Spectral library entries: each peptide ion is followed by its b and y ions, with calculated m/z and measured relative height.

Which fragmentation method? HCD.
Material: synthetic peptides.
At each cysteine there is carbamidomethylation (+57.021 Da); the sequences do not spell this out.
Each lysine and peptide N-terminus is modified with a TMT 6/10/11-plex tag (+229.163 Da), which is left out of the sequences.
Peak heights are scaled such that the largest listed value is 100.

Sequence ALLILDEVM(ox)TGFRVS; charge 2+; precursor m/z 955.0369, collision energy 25
(301.207;89) b1
(414.291;78) b2
(527.375;100) b3
(565.309;22) y5
(640.460;100) b4
(666.357;11) y6
(753.544;44) b5
(813.392;11) y7
(852.981;56) b13++
(868.570;89) b6
(902.516;100) b14++
(912.461;22) y8
(997.613;33) b7
(1041.503;56) y9
(1096.682;22) b8
(1156.530;22) y10
(1269.614;22) y11
(1382.698;22) y12
(1495.782;11) y13

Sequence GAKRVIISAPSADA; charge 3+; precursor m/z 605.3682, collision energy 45
(205.082;52) y2
(276.119;4) y3
(436.298;21) b4++
(460.204;6) y5
(485.832;14) b5++
(542.374;39) b6++
(598.916;25) b7++
(642.432;100) b8++
(677.950;51) b9++
(726.477;9) b10++
(769.993;15) b11++

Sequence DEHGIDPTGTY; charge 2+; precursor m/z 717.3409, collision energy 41
(182.081;19) y1
(283.129;9) y2
(345.197;45) b1
(391.206;8) b5++
(448.719;93) b6++
(474.240;83) b2
(497.246;2) b7++
(538.251;4) y5
(611.299;44) b3
(668.320;100) b4
(781.404;20) b5
(896.431;70) b6

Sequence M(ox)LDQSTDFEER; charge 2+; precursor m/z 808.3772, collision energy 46
(175.119;100) y1
(304.162;71) y2
(377.206;8) b1
(433.204;6) y3
(490.290;2) b2
(580.273;78) y4
(605.317;5) b3
(695.299;11) y5
(733.375;2) b4
(796.347;6) y6
(883.379;5) y7
(1011.438;14) y8
(1126.465;3) y9
(1239.549;2) y10

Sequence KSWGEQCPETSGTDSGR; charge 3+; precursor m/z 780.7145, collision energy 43
(175.119;27) y1
(232.140;6) y2
(294.218;7) b1++
(319.172;100) y3
(337.734;11) b2++
(430.773;9) b3++
(434.199;6) y4
(459.284;15) b4++
(503.725;1) y10++
(523.805;44) b5++
(535.247;3) y5
(587.428;15) b1
(587.835;31) b6++
(592.269;11) y6
(667.850;15) b7++
(674.460;7) b2
(679.301;17) y7
(780.348;26) y8
(780.898;4) b9++
(860.539;3) b3
(909.391;8) y9
(917.561;5) b4
(1006.444;31) y10
(1046.604;11) b5
(1166.474;5) y11
(1174.662;5) b6
(1294.533;2) y12

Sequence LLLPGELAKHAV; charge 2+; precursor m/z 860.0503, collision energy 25
(326.182;5) y3
(343.254;18) b1
(456.338;27) b2
(569.422;100) b3
(575.843;3) y9++
(632.385;2) y10++
(683.440;4) y4
(688.927;3) y11++
(697.463;14) b9++
(754.477;5) y5
(765.992;33) b10++
(801.511;47) b11++
(852.539;15) b6
(965.623;2) b7
(1036.660;2) b8
(1150.678;66) y9
(1263.762;11) y10
(1376.846;7) y11
(1393.918;4) b9

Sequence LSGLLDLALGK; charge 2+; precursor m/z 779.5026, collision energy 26
(343.254;42) b1
(376.276;15) y1
(430.286;14) b2
(433.297;58) y2
(487.308;8) b3
(546.381;35) y3
(600.392;26) b4
(617.418;30) y4
(713.476;33) b5
(730.502;91) y5
(828.503;100) b6
(845.529;32) y6
(941.587;24) b7
(958.613;22) y7
(1012.624;28) b8
(1071.698;5) y8
(1125.708;34) b9
(1128.719;11) y9
(1182.729;8) b10
(1215.751;32) y10